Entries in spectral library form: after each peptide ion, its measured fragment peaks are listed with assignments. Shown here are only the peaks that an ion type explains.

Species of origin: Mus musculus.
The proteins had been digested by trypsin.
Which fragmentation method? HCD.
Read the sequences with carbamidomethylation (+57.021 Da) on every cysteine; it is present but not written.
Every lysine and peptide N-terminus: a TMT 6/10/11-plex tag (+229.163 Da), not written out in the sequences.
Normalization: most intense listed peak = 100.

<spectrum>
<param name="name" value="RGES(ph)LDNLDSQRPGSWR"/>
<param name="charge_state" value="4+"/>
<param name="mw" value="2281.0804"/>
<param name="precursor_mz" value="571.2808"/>
<mz_values>101.072 102.056 112.088 158.093 159.092 175.119 230.171 242.114 286.672 301.656 321.183 435.239 487.253 492.260 544.767 546.785 602.306 606.317 658.330 741.382 772.385 956.474</mz_values>
<intensity_values>11.6 29.8 13.1 13.2 29.9 40.4 26.5 8.1 33.1 7.6 61.5 58.9 100.0 33.6 8.1 75.0 67.1 43.0 46.5 9.8 10.8 9.2</intensity_values>
<assignment>"imm. Q" "imm. E" "imm. R-NH3" "y1-NH3" "imm. W" "y1" "cleaved tag" "int PGS" "b3 2+" "y5 2+" "b4-H3PO4 2+" "b6-H3PO4 2+" "y8 2+" "b7-H3PO4 2+" "y9 2+" "precursor-H3PO4 4+" "y5" "b9-H3PO4 2+" "y11 2+" "y6-NH3" "y13 2+" "y8-NH3"</assignment>
</spectrum>
Conf.: firm

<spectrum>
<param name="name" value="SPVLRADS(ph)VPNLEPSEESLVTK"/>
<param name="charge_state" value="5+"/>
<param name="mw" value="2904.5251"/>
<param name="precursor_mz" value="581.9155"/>
<mz_values>102.056 157.098 167.082 185.093 199.072 212.104 217.083 230.171 259.094 296.125 314.135 317.203 328.115 346.124 376.276 391.759 427.280 443.177 477.325 484.792 513.325 519.302 530.212 568.837 576.395 674.384 689.477 723.372 723.874 795.446 844.437</mz_values>
<intensity_values>29.8 3.7 17.1 5.9 5.2 22.6 5.5 27.1 5.2 15.6 6.4 13.5 4.8 5.2 35.8 4.4 3.8 4.7 100.0 34.9 3.8 65.5 6.7 96.5 34.8 51.8 4.6 16.1 25.5 21.4 5.0</intensity_values>
<assignment>"imm. E" "int PS-CO" "int PS-H2O" "int PS" "int SE-H2O" "int PN" "int SE" "cleaved tag" "int EE" "int EPS-H2O" "int EPS" "b1" "int SEE-H2O" "int SEE" "y1" "b5 2+" "b6 2+" "int EPSE" "y2" "b7 2+" "b3" "b8-H3PO4 2+" "int PSEES" "b9-H3PO4 2+" "y3" "b11-H3PO4 2+" "y4" "b11 2+" "b11 2+ isotope" "b13-H3PO4 2+" "b13 2+"</assignment>
</spectrum>
Conf.: firm

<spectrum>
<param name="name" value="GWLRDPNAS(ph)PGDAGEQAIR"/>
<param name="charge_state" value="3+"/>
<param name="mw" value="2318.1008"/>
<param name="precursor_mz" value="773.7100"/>
<mz_values>101.072 102.056 112.088 158.093 159.092 175.119 187.072 212.104 230.171 270.109 271.177 287.192 359.241 371.732 429.246 445.277 473.272 487.300 534.794 570.315 586.357 604.824 605.325 673.363 725.430 739.374 744.401 840.459 857.485 859.426 867.926 916.450 967.977 1013.503 1082.521 1153.562 1154.563 1364.660 1365.662</mz_values>
<intensity_values>19.9 13.6 17.4 18.2 15.7 86.7 9.5 16.4 39.6 16.3 11.7 18.3 9.8 18.8 94.7 12.1 29.0 33.5 35.4 10.6 25.7 69.2 85.7 21.9 16.0 29.5 100.0 53.4 13.4 14.7 10.3 22.3 14.1 69.7 9.9 10.1 12.3 26.7 34.5</intensity_values>
<assignment>"imm. Q" "imm. E" "imm. R-NH3" "y1-NH3" "imm. W" "y1" "int DA" "int PN" "cleaved tag" "int PGD" "y2-NH3" "b1" "y3" "b4 2+" "b5 2+" "a2" "b2" "y4" "b7 2+" "b8 2+" "b3" "b9-H3PO4 2+" "b9-H3PO4 2+ isotope" "y6" "b4-NH3" "b12-H3PO4 2+" "y7" "b5-NH3" "b5" "y8" "b15-H3PO4 2+" "y9" "y18-H3PO4 2+" "y10" "y11-H3PO4" "y12-H3PO4" "y12-H3PO4 isotope" "y14-H3PO4" "y14-H3PO4 isotope"</assignment>
</spectrum>
Conf.: firm

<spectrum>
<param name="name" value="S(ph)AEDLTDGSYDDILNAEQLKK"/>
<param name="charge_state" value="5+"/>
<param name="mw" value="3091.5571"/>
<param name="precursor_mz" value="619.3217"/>
<mz_values>102.056 136.076 145.061 158.093 173.056 186.088 189.087 217.082 223.108 228.135 230.171 231.061 251.103 260.088 279.098 315.131 344.146 367.271 370.229 376.277 394.126 397.169 423.814 479.332 487.843 499.273 543.360 552.365 587.884 597.250 614.300 636.392 644.904 692.931 701.447 712.277 727.384 733.537 757.988 815.502 825.359 873.014 908.398 1167.476</mz_values>
<intensity_values>9.8 100.0 7.3 7.0 7.7 3.6 3.5 13.8 16.4 7.8 55.2 4.2 13.5 8.4 7.0 4.0 3.6 24.3 25.7 27.0 24.1 11.3 26.7 11.4 54.7 16.0 6.6 50.8 51.5 19.5 65.7 17.8 90.3 11.4 46.0 98.7 12.5 7.7 8.6 7.8 29.6 10.9 6.5 7.4</intensity_values>
<assignment>"imm. E" "imm. Y" "int GS" "int NA-CO" "int DG" "int NA" "int TD-CO" "int TD" "int SY-CO" "int LN" "cleaved tag" "int DD" "int SY" "int DGS" "int YD" "int NAE" "int DDI" "y2 2+" "b2-H3PO4" "y1" "int YDD" "b1" "y3 2+" "y4-NH3 2+" "y4 2+" "b3-H3PO4" "y5-H2O 2+" "y5 2+" "y6 2+" "b3" "b4-H3PO4" "y7-NH3 2+" "y7 2+" "y8-NH3 2+" "y8 2+" "b4" "b5-H3PO4" "y2" "y9 2+" "y10 2+" "b5" "y11 2+" "b6-H2O" "b9-H2O"</assignment>
</spectrum>
Conf.: firm